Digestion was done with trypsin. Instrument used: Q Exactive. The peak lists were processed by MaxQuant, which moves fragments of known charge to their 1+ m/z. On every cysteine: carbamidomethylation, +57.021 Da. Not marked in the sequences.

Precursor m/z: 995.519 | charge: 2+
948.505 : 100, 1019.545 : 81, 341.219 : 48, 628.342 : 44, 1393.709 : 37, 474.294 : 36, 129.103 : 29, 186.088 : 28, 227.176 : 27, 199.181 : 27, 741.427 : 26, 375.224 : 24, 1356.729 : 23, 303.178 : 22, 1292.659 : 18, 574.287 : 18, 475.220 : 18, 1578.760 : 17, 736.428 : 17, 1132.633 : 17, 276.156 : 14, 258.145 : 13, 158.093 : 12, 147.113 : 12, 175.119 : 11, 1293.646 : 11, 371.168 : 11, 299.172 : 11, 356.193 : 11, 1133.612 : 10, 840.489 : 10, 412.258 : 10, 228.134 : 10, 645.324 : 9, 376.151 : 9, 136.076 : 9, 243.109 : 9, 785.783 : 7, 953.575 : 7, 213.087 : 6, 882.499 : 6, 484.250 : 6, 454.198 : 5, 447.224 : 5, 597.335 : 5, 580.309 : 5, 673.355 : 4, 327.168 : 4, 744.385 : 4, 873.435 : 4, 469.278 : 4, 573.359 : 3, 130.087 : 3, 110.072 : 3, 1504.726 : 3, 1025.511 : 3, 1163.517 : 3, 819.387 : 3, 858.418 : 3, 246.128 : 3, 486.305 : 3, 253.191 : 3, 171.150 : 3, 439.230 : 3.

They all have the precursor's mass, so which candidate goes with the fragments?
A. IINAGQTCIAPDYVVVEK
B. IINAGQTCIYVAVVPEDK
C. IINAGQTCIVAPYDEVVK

Select A (IINAGQTCIAPDYVVVEK). Looking at matched b and y ions, we get 17 for A, 12 for B and 13 for C.

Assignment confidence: confident, 99%
Identified fragments: 948.51 -> y8, 1019.55 -> y9, 341.22 -> b3, 1393.71 -> y12, 474.29 -> y4, 129.10 -> y1-H2O, 186.09 -> internal-NA, 227.18 -> b2, 199.18 -> a2, 375.22 -> y3, 1292.66 -> y11, 574.29 -> internal-PDYVV, 475.22 -> internal-PDYV, 736.43 -> y6, 1132.63 -> y10, 276.16 -> y2, 258.15 -> y2-H2O, 158.09 -> internal-NA-CO, 147.11 -> y1, 371.17 -> internal-NAGQ, 299.17 -> internal-INA, 356.19 -> internal-INAG, 412.26 -> b4, 228.13 -> internal-IN, 376.15 -> internal-PDY, 136.08 -> imm Y, 243.11 -> internal-NAG, 213.09 -> internal-PD, 597.34 -> b6, 580.31 -> b6-NH3, 673.36 -> internal-PDYVVV, 873.44 -> y16-H2O++, 469.28 -> b5, 573.36 -> y5, 130.09 -> y1-NH3, 1504.73 -> y13-NH3, 1025.51 -> b10-NH3, 858.42 -> b8